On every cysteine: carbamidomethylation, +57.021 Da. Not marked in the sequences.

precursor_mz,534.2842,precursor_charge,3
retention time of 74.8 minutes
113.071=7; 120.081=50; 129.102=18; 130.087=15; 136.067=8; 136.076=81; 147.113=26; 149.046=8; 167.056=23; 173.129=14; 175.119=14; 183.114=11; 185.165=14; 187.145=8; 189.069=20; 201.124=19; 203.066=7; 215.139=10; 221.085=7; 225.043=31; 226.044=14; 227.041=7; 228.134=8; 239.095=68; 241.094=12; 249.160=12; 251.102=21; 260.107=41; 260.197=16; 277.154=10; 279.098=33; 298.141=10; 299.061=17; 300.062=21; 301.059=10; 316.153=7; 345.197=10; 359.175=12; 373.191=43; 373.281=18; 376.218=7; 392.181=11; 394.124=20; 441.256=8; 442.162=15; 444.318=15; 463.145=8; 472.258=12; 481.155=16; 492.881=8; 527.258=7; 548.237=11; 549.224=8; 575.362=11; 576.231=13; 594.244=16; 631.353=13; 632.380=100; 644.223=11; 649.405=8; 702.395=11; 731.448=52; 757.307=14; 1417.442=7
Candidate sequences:
  LSDYDYLVGMALIK - 99%
Mods: none; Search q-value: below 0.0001
Peak annotations:
632.380,y6
136.076,imm(Y)
731.448,y7
373.191,int GMAL
260.107,int GMA
147.113,y1
394.124,int DYD
201.124,b2
129.102,y1-H2O
373.281,y3
594.244,b5
481.155,int SDYD
260.197,y2
444.318,y4
130.087,y1-NH3
442.162,int YDY
757.307,b6
173.129,a2
576.231,b5-H2O
359.175,int VGMA
392.181,int DYL
575.362,y5
183.114,b2-H2O
298.141,b3-H2O
187.145,y3++
316.153,b3

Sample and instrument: Peptides were generated by digestion with trypsin. The fragments were produced by HCD.